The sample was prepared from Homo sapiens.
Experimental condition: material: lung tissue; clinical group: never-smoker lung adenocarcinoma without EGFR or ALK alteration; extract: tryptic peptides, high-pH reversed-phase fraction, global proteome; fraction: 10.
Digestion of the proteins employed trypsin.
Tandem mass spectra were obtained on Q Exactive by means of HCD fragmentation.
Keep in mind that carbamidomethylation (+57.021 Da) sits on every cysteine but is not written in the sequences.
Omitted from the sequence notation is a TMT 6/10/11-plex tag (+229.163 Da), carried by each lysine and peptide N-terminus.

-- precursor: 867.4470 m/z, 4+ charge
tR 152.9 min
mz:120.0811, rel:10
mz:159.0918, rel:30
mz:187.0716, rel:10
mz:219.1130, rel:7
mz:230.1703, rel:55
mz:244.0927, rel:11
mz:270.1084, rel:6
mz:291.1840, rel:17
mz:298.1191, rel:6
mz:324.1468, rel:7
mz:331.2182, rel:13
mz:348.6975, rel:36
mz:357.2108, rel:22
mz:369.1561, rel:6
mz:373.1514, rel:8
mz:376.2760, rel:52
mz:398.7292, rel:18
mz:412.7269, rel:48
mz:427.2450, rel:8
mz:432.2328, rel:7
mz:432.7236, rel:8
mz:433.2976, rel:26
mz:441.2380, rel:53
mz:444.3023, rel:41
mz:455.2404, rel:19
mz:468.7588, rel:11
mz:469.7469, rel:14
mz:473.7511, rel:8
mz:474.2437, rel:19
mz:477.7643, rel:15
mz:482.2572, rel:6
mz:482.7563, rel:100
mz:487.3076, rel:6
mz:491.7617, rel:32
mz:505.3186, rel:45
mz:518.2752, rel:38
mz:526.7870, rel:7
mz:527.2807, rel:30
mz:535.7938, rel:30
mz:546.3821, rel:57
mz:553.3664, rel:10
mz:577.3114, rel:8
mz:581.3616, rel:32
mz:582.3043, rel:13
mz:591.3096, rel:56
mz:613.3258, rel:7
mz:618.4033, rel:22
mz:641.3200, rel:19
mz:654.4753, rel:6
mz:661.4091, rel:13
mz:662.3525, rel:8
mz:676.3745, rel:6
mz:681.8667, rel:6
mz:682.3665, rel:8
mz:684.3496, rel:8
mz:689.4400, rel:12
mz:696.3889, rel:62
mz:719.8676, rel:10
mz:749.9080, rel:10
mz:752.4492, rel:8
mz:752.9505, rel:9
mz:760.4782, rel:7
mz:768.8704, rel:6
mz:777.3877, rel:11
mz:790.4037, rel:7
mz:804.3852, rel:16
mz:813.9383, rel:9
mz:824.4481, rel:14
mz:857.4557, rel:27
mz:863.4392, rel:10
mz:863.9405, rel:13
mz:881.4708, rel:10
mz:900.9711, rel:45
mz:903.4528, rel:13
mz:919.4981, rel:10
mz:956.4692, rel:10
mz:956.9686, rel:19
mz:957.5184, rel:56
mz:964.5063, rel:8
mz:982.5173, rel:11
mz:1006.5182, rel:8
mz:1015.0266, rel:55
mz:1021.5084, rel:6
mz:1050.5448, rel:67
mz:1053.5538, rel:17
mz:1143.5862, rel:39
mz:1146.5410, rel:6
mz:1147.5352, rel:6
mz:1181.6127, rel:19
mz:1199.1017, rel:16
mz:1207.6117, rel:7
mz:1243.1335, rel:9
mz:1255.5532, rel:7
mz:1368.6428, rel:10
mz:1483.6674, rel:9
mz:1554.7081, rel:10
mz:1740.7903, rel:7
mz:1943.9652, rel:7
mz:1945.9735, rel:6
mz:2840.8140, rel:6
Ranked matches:
1. TLHDQGTAQWADLSSQFYLREEDIGK | confident
Chemical formula: C148[13C]8H238N38[15N]2O49 | Error: +0.5 ppm | Explained intensity: 71% | Backbone bonds with an ion: 22 of 25 | Source protein: Ubiquitin-like modifier-activating enzyme 1 (UBA1, P22314) | Observed mass: 3465.759 Da | Cleavage: one end was not made by the enzyme
Annotated peaks:
120.0811 imm(F)
159.0918 imm(W)
187.0716 int. AD
230.1703 cleaved tag
244.0927 int. DQ
291.1840 b(3)++
331.2182 b(1)
348.6975 b(4)++
373.1514 int. WAD
376.2760 y(1)
412.7269 b(5)++
432.2328 b(6)-H2O++
432.7236 b(6)-NH3++
433.2976 y(2)
441.2380 b(6)++
444.3023 b(2)
482.7563 b(7)-H2O++
491.7617 b(7)++
518.2752 b(8)-H2O++
527.2807 b(8)++
546.3821 y(3)
553.3664 a(3)
581.3616 b(3)
582.3043 b(9)-H2O++
591.3096 b(9)++
661.4091 y(4)
676.3745 y(9)++
684.3496 b(10)++
696.3889 b(4)
719.8676 b(11)++
749.9080 y(10)++
768.8704 b(12)-NH3++
777.3877 b(12)++
813.9383 y(11)++
824.4481 b(5)
857.4557 y(12)++
881.4708 b(6)
900.9711 y(13)++
919.4981 y(6)
957.5184 y(14)++
964.5063 b(7)-H2O
982.5173 b(7)
1006.5182 y(15)-NH3++
1015.0266 y(15)++
1050.5448 y(16)++
1053.5538 b(8)
1143.5862 y(17)++
1181.6127 b(9)
1199.1017 y(18)-NH3++
1207.6117 y(18)++
1243.1335 y(19)++